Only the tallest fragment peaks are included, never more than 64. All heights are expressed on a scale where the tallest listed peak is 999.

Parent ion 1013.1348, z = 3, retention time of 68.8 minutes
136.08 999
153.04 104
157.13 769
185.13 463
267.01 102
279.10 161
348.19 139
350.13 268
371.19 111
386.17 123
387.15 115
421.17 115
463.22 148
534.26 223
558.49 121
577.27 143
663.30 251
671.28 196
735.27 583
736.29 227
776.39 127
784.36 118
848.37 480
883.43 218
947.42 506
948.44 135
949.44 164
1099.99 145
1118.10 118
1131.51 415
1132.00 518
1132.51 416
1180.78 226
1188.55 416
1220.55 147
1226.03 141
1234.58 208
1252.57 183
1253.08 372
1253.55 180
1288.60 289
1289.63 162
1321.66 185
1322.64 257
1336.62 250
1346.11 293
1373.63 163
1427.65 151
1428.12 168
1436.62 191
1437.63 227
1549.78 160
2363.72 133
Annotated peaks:
- 136.08: immonium Y
- 157.13: a2
- 735.27: y6
- 947.42: y8
- 848.37: y7
- 185.13: b2
- 1131.51: y20^2+
- 1253.08: y22^2+ iso1
- 350.13: int. YDA
- 663.30: b6
- 1336.62: y24-18^2+
- 1437.63: y13 iso1
- 534.26: b5
- 883.43: y8-64
- 1234.58: y11
- 1436.62: y13
- 1252.57: y22^2+
- 949.44: y17-18^2+
- 279.10: int. YD
- 463.22: b4
- 348.19: b3
- 776.39: b7
- 386.17: y3
- 784.36: y7-64
Peptide candidates:
1) ALYDAELSQMQTHISDTSVVLSM(+15.99)DN(-17.03)NR [20%]
2) ALYDAELSQMQTHISDTSVVLSM(+15.99)DNN(-17.03)R [20%]

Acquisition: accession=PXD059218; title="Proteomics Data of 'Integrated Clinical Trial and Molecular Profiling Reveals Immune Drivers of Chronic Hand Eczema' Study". Sample: Homo sapiens. Sample details: material: skin. Cleaved with trypsin. Instrument used: Orbitrap Exploris 480. Fragmentation used: HCD.